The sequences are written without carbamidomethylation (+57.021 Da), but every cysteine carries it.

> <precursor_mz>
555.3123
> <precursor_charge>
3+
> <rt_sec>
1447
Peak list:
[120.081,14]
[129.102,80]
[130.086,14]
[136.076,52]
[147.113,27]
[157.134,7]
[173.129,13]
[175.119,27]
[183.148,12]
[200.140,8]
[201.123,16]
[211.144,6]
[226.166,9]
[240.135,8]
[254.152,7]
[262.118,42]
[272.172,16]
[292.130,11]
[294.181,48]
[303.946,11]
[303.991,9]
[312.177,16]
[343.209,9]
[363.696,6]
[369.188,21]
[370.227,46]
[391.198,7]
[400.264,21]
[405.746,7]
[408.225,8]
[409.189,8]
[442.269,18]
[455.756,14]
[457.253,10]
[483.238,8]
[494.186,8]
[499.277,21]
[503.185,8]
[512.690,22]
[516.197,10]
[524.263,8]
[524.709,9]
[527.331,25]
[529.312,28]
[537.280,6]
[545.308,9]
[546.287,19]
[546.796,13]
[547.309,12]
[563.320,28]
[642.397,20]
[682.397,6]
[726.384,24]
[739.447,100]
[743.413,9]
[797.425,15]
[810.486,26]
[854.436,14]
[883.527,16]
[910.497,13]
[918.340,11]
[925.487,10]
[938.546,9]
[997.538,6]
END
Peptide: KATVYYQAPLEKPR 99%
Modifications: none; Formula: C77H122N20O21; Precursor mass error: +3.4 ppm; Explained intensity: 45%; Source protein: ATPase family AAA domain-containing protein 2 (ATAD2, Q6PL18); Observed mass: 1662.915 Da
Annotation:
| m/z | ion |
|---|---|
| 136.076 | imm. Y |
| 173.129 | internal TV-CO |
| 175.119 | y1 |
| 183.148 | internal PL-CO |
| 200.140 | b2 |
| 201.123 | internal TV |
| 211.144 | internal PL |
| 272.172 | y2 |
| 292.130 | internal YQ |
| 363.696 | b6++ |
| 370.227 | y6++ |
| 400.264 | y3 |
| 405.746 | y7++ |
| 529.312 | y4 |
| 545.308 | b5-H2O |
| 563.320 | b5 |
| 642.397 | y5 |
| 726.384 | b6 |
| 739.447 | y6 |
| 810.486 | y7 |
| 854.436 | b7 |
| 925.487 | b8 |
| 938.546 | y8 |

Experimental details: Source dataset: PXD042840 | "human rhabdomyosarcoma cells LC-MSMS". Taxonomy: Homo sapiens. Proteolysis was carried out with trypsin. The instrument was Q Exactive HF, and the fragmentation method was HCD.